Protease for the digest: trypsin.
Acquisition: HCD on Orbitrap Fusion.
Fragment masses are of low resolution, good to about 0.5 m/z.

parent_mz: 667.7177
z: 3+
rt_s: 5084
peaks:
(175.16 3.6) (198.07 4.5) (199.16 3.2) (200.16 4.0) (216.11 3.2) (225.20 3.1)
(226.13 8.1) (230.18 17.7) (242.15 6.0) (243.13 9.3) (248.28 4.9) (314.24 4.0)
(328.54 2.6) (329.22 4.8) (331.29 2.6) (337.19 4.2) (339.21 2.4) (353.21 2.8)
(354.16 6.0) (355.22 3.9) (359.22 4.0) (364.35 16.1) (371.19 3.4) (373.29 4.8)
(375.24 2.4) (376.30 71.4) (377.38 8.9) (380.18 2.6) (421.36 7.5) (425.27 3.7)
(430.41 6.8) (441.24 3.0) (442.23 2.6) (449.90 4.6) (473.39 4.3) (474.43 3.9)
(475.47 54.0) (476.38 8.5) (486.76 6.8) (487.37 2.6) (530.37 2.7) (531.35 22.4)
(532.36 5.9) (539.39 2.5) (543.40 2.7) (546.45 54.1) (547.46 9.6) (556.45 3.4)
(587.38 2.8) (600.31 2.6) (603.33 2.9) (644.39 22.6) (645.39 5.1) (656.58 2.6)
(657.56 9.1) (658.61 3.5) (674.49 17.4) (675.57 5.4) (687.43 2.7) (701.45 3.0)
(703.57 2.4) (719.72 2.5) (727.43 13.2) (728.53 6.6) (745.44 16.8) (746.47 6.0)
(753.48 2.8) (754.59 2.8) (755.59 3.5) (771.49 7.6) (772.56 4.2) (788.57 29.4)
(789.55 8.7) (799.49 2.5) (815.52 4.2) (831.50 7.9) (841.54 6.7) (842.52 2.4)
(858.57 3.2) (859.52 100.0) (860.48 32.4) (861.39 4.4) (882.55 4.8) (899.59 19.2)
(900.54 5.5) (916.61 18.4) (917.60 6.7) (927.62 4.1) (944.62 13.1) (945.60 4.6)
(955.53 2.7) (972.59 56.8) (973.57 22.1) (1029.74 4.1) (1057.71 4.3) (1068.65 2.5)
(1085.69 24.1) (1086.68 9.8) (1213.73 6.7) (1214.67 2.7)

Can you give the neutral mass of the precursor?
2000.131 Da, where the mass equals 3 times (m/z − 1.00728).

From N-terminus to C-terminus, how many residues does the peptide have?
Peptide length = 14 residues.

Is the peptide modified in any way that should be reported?
Yep: a TMT 6/10/11-plex tag on the N-terminus and a TMT 6/10/11-plex tag on K14.

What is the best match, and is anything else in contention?
(+229.16)-EGDLTNLLQNQAVK(+229.16)
Reliability: high

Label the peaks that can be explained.
376.30: y1, 475.47: y2, 546.45: y3, 674.49: y4, 788.57: y5, 916.61: y6, 1029.74: y7, 531.35: b3, 644.39: b4, 745.44: b5, 859.52: b6, 972.59: b7, 1085.69: b8, 543.40: b8++, 1213.73: b9, 657.56: y4-NH3, 771.49: y5-NH3, 899.59: y6-NH3, 727.43: b5-H2O, 841.54: b6-H2O, 331.29: a1, 944.62: a7, 377.38: y1 isotope, 476.38: y2 isotope, 532.36: b3 isotope, 547.46: y3 isotope, 645.39: b4 isotope, 658.61: y4-NH3 isotope, 675.57: y4 isotope, 746.47: b5 isotope, 772.56: y5-NH3 isotope, 789.55: y5 isotope, 860.48: b6 isotope, 900.54: y6-NH3 isotope, 917.60: y6 isotope, 973.57: b7 isotope, 1086.68: b8 isotope, 1214.67: b9 isotope

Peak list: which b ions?
b3, b4, b5, b6, b7, b8 and b9.

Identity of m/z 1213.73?
Peak at m/z 1213.73, assigned b9: the first 9 residues (EGDLTNLLQ), charge 1+.